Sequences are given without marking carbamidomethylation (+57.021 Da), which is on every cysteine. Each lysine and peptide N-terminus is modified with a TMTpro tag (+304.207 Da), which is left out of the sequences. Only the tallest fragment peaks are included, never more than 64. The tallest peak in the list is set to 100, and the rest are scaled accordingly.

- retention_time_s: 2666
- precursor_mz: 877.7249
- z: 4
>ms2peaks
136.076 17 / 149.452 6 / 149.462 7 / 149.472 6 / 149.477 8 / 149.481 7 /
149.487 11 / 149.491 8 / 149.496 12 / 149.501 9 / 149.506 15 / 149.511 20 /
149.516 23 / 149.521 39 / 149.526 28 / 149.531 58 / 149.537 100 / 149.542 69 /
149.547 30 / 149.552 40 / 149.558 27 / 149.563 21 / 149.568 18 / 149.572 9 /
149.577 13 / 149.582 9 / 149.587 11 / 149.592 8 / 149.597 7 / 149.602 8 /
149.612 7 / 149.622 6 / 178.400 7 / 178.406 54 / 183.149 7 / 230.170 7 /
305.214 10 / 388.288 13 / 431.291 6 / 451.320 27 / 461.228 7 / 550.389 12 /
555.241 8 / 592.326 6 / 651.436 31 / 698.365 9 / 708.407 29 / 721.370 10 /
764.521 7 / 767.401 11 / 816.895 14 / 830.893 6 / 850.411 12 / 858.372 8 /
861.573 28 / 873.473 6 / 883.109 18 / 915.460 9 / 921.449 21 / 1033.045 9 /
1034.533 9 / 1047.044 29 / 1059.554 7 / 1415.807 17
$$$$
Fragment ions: {"whole tag": 305.21, "y5^2": 431.29, "y1": 451.32, "y2": 550.39, "int. PPGSSE": 555.24, "b3": 592.33, "y3": 651.44, "b14^3": 698.37, "y11^2": 708.41, "b4": 721.37, "y4": 764.52, "b13^2": 830.89, "b5": 850.41, "y5": 861.57, "parent-NH3^4": 873.47, "b20^3": 883.11, "b21^3": 915.46, "b6": 921.45, "b7": 1034.53, "b14^2": 1047.04, "y11": 1415.81}
Ranked matches:
1. SEAEEAITSFN[Ammonia-loss]GHKPPGSSEPITVK (confidence 0.70)

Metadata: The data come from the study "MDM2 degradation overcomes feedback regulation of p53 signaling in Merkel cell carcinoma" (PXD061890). Material from Homo sapiens was analysed. Enzyme used for proteolysis: trypsin. Note that the data were acquired on Orbitrap Fusion Lumos with HCD fragmentation.